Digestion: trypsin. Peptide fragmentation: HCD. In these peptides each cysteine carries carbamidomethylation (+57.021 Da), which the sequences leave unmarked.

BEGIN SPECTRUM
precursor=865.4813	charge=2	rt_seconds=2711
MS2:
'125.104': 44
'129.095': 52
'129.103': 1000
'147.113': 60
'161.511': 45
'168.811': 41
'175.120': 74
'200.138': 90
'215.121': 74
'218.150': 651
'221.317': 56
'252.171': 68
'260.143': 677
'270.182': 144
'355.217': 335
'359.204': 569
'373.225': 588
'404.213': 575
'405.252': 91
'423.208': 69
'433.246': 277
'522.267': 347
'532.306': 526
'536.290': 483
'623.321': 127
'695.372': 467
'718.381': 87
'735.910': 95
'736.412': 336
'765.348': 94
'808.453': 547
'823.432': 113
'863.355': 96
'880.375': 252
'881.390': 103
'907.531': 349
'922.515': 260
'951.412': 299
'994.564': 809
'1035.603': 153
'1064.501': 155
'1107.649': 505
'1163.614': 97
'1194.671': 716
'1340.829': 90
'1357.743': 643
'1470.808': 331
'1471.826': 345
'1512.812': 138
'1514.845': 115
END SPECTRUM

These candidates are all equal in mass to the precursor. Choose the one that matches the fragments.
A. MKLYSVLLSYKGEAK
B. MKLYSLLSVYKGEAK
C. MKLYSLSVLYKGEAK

C.

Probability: 99%
Fragment ions:
y1-H2O: 129.103
y9: 994.564
y11: 1194.671
b2: 260.143
y2: 218.150
y12: 1357.743
b3: 373.225
y4: 404.213
y7: 808.453
y5: 532.306
y10: 1107.649
b4: 536.290
y6: 695.372
y8: 907.531
b6: 736.412
b3-H2O: 355.217
y13: 1470.808
b8: 922.515
b9: 1035.603
b13: 1512.812
b5: 623.321
b7: 823.432
y13(2+): 735.910
KLY internal: 405.252
y2-H2O: 200.138
y1: 147.113